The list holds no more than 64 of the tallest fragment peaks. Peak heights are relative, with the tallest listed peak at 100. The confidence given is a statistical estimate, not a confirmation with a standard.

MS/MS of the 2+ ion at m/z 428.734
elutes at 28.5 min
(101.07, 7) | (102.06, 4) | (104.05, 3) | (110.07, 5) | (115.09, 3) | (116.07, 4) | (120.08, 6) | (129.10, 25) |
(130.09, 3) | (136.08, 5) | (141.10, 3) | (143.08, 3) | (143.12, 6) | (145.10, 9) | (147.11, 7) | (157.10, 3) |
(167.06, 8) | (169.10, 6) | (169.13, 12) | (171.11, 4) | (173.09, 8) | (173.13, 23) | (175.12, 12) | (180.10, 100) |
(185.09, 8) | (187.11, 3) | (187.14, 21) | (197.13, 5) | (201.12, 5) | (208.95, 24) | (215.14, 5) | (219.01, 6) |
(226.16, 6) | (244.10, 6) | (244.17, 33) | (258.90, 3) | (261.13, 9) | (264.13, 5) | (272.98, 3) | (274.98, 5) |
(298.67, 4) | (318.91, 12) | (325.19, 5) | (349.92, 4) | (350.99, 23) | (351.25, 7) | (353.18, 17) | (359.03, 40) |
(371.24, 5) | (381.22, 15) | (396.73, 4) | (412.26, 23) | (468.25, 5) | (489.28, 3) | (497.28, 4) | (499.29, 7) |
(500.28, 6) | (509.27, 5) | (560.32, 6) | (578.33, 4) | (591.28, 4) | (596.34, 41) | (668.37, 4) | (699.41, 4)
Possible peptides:
#1 LM[+15.9949]PSPAPK (99%)
Modifications: oxidation on M2; Monoisotopic mass: 855.4524 Da; Share of listed intensity explained: 29%; From protein: Uncharacterized protein, isoform B (Dmel\CG10600, B7YZX6); Location: 422-429; Measured neutral mass: 855.453 Da; Stretches of unproven order: L1-M2, P5-A6
Fragment annotation: 104.05 imm. M; 129.10 y1-H2O; 130.09 y1-NH3; 147.11 y1; 197.13 b2-CH4SO; 226.16 y2-H2O; 244.17 y2; 261.13 b2; 298.67 y6^2; 353.18 PSPA internal; 396.73 precursor-CH4SO^2; 412.26 y4; 499.29 y5; 578.33 y6-H2O; 596.34 y6

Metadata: Organism of origin: Drosophila melanogaster. Digestion enzyme: trypsin. The fragmentation method was HCD, and the measurements were made on Q Exactive.